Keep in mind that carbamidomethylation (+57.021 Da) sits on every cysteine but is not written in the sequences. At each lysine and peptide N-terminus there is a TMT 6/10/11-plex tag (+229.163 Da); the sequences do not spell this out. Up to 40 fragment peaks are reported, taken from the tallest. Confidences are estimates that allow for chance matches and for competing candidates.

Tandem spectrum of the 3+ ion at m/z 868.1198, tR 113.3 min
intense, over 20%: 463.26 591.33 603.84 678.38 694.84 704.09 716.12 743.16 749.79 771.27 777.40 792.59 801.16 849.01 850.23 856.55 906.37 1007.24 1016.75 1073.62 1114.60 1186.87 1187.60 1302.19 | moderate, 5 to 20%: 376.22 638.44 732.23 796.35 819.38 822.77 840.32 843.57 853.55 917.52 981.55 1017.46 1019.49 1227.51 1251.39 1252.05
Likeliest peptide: VFQT(ph)EAELQEVISDLQSK
Probability correct: 99%
Mods: phosphorylation on T4
Theoretical neutral mass: 2601.3345 Da
Mass error: +1.2 ppm
Explained intensity: 35%
Bonds covered: 9 of 17
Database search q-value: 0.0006
Source protein: DNA repair protein RAD50 (RAD50, Q92878)
Position in protein: 687-704
Protein's organism: Homo sapiens
Measured neutral mass: 2601.338 Da
Order taken from the database: V1-L8, D14-L15
Peak annotations:
ion	m/z
b10^2	743.16
b12^2	849.01
b11^2	792.59
b9^2	678.38
y2	463.26
y3	591.33
y6	906.37
y1	376.22
y5	819.38
b13-H3PO4^2	843.57
b8	1227.51
y7	1019.49

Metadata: Sample species: Homo sapiens. Sample details: strain: HEK293T; material: cells; extract: phosphopeptide enrichment (Fe-NTA); fraction: 6. The protease used was trypsin. Measured on Orbitrap Fusion Lumos (CID). Fragments were measured at unit resolution, so match them within 0.5 m/z.